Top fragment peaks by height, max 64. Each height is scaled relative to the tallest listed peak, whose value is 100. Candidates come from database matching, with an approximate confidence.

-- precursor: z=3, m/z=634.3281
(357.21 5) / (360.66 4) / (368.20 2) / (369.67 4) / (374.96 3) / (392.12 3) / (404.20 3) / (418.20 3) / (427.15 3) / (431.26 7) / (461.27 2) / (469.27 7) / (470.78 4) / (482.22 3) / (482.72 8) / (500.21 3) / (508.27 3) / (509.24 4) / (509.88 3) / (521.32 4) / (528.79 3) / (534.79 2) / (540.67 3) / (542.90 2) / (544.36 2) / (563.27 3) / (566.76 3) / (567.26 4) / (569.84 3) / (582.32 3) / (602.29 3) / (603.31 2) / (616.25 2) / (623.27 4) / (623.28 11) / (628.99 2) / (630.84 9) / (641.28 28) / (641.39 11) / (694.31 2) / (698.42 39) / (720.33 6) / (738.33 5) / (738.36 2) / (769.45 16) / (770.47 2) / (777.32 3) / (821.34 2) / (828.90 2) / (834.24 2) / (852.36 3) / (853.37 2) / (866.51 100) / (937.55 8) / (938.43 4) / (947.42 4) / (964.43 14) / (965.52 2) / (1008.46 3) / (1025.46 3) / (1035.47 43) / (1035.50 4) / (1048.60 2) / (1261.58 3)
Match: LTHSDSPPEAPAGPLGQVK
Chance of being right: 99%
Not ruled out: none in contention
Precursor error: -3.5 ppm; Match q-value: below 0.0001; From protein: Extended synaptotagmin-1 (ESYT1, A0AAF6DMB5); Location: 970-988; Protein's organism: Bos taurus; Measured neutral mass: 1899.962 Da
Assignments:
866.51 y9+
1035.47 b10+
698.42 y7+
641.28 b6+
769.45 y8+
964.43 b9+
641.39 y6+
623.28 b6-H2O+
630.84 y13++
482.72 b9++
937.55 y10+
431.26 y4+
469.27 y10++
720.33 b7-H2O+
738.33 b7+
357.21 y3-NH3+
509.24 b10-H2O++
369.67 b7++
418.20 b8++
582.32 y12++
566.76 b11++
602.29 b12++

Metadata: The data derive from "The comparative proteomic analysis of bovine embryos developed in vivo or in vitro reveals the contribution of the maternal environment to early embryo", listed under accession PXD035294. Sample organism: Bos taurus. Recorded for this sample: material: pool of 4 embryos; time: 4-6 cell stage. Proteins were proteolysed with trypsin. Instrument of acquisition: timsTOF.